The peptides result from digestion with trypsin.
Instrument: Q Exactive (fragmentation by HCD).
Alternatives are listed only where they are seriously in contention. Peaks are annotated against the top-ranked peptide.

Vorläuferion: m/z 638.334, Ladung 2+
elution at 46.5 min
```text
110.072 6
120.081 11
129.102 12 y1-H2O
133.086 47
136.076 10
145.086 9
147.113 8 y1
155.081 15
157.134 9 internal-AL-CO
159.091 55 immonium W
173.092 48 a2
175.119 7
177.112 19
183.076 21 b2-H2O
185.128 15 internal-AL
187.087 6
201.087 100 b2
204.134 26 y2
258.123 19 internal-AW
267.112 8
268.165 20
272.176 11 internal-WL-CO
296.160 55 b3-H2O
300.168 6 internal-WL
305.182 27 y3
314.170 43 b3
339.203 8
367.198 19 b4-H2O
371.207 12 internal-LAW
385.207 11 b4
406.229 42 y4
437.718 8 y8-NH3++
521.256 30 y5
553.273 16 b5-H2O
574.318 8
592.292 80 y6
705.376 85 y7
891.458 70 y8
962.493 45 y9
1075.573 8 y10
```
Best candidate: EALAWLADTTGK - secure
Elemental formula: C57H90N14O19
Share of listed intensity explained: 83%